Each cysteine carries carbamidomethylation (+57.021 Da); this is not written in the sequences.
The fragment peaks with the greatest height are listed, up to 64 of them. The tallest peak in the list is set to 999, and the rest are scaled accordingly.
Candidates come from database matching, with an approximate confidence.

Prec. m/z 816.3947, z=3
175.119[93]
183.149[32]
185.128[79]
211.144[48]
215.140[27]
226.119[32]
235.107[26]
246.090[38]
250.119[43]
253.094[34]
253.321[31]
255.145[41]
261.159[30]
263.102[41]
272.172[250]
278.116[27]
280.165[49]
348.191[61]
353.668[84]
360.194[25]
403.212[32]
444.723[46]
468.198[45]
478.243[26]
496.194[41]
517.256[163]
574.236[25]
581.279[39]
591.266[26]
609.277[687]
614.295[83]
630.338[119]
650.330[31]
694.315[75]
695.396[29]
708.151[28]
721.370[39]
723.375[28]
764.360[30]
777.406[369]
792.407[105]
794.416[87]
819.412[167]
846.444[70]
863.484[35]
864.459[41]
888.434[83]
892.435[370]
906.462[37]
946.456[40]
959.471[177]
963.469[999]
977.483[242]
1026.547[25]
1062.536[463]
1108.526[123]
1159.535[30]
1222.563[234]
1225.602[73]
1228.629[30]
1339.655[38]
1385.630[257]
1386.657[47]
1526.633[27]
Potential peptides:
1. HDGWLPISAMNYVADFLNMPR 99%
Chemical formula: C111H163N29O30S2 | Calculated monoisotopic mass: 2446.1562 Da | Precursor mass error: +2.5 ppm | Explained intensity: 82% | Source protein: NADH dehydrogenase [ubiquinone] flavoprotein 2, mitochondrial (NEMVEDRAFT_v1g90754, A7RRK0) | Stretches of unproven order: H1-D2, G3-W4, S8-A9
Assigned peaks:
175.119[93] y1
183.149[32] internal LP-CO
185.128[79] none
211.144[48] internal LP
215.140[27] none
226.119[32] none
235.107[26] internal DF-CO
246.090[38] internal MN
250.119[43] none
253.094[34] b2
253.321[31] none
255.145[41] y2-NH3
261.159[30] internal FL
263.102[41] internal DF
272.172[250] y2
278.116[27] none
280.165[49] none
348.191[61] none
353.668[84] b6++
360.194[25] none
403.212[32] y3
444.723[46] b8-H2O++
468.198[45] a4
478.243[26] none
496.194[41] b4
517.256[163] y4
574.236[25] none
581.279[39] a5
591.266[26] b5-H2O
609.277[687] b5
614.295[83] internal PISAMN
630.338[119] y5
650.330[31] none
694.315[75] none
695.396[29] none
708.151[28] none
721.370[39] none
723.375[28] none
764.360[30] none
777.406[369] y6
792.407[105] none
794.416[87] none
819.412[167] b7
846.444[70] none
863.484[35] none
864.459[41] none
888.434[83] b8-H2O
892.435[370] y7
906.462[37] none
946.456[40] y8-NH3
959.471[177] b9-H2O
963.469[999] y8
977.483[242] b9
1026.547[25] none
1062.536[463] y9
1108.526[123] b10
1159.535[30] none
1222.563[234] b11
1225.602[73] y10
1228.629[30] none
1339.655[38] y11
1385.630[257] b12
1386.657[47] none
1526.633[27] none

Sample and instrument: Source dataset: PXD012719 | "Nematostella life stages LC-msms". Sample source (organism): Nematostella vectensis. Enzyme: trypsin. These spectra were measured on Q Exactive. Fragment m/z values are singly charged equivalents where a charge could be assigned, and as recorded otherwise.